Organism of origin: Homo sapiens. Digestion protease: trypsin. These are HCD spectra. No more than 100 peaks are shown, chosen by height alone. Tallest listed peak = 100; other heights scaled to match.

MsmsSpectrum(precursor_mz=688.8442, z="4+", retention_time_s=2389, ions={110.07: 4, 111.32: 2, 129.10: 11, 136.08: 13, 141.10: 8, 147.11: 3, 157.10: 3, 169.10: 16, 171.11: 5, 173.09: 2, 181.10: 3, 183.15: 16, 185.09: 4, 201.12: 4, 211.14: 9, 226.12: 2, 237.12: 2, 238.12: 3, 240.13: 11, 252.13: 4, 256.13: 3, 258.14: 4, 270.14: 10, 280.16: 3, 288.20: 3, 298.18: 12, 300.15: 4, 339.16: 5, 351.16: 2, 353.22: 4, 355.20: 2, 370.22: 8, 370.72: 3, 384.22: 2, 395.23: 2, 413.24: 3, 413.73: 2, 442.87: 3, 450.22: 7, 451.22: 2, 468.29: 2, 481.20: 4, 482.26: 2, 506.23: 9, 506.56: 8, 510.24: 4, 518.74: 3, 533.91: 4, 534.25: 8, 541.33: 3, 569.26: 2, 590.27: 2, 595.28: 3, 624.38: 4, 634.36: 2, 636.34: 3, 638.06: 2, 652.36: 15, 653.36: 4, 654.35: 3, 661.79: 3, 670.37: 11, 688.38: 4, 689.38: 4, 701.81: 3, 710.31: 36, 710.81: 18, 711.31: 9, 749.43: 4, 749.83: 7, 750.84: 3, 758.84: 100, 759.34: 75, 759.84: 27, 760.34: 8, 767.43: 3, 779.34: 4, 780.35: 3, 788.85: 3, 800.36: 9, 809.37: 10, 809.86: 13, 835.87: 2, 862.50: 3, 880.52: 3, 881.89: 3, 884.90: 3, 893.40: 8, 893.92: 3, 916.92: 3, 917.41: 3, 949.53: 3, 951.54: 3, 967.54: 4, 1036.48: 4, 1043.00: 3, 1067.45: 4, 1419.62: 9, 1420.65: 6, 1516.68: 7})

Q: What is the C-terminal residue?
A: Lysine, written K.

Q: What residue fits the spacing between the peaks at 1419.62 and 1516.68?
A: The gap amounts to 97.06; the matching residue is proline (P) at residue mass 97.05.

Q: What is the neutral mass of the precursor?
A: 2751.348 Da. Working: subtract the proton mass 1.00728 from the m/z, then multiply by 4.

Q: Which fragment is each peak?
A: 129.10 y(1)-H2O, 141.10 internal-PA-CO, 147.11 y(1), 169.10 internal-PA, 171.11 internal-GL, 173.09 y(3)-H2O²⁺, 183.15 internal-LP-CO, 185.09 b(3)-H2O²⁺, 201.12 internal-IS, 211.14 internal-LP, 238.12 internal-SPA-H2O, 240.13 b(2)-H2O, 252.13 internal-PPG, 256.13 internal-SPA, 258.14 b(2), 270.14 b(5)-H2O²⁺, 280.16 internal-PIS-H2O, 298.18 internal-PIS, 300.15 internal-EGL, 384.22 b(7)²⁺, 395.23 internal-PISP, 413.24 internal-EGLL, 450.22 y(4), 451.22 y(4) isotope, 481.20 internal-PPGND, 506.23 y(14)³⁺, 506.56 y(14)³⁺ isotope, 510.24 y(9)-NH3²⁺, 518.74 y(9)²⁺, 652.36 b(6)-H2O, 653.36 b(6)-H2O isotope, 661.79 y(12)²⁺, 670.37 b(6), 701.81 y(13)-NH3²⁺, 710.31 y(13)²⁺, 710.81 y(13)²⁺ isotope, 711.31 y(13)²⁺ 2nd isotope, 749.43 b(7)-H2O, 749.83 y(14)-H2O²⁺, 758.84 y(14)²⁺, 759.34 y(14)²⁺ isotope, 759.84 y(14)²⁺ 2nd isotope, 760.34 y(14)²⁺ 3rd isotope, 767.43 b(7), 779.34 y(7), 780.35 y(7) isotope, 800.36 y(15)-H2O²⁺, 809.37 y(15)²⁺, 835.87 y(16)-H2O²⁺, 862.50 b(8)-H2O, 880.52 b(8), 884.90 y(17)-NH3²⁺, 893.40 y(17)²⁺, 949.53 b(9)-H2O, 967.54 b(9), 1036.48 y(9), 1419.62 y(13), 1516.68 y(14)

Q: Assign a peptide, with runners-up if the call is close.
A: EKEGLLPISPATPPGNDEKAEESSEK 0.98

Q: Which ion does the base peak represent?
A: The signal at m/z 758.84 corresponds to y(14)²⁺, namely the last 14 residues (PPGNDEKAEESSEK), charge 2+.

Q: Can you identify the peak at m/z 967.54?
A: Peak at m/z 967.54, assigned b(9): the first 9 residues (EKEGLLPIS), charge 1+.

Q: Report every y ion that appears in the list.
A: y1, y4, y7, y9, y12, y13, y14, y15 and y17.

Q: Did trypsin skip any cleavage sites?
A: The peptide has 2, after K2 and K19.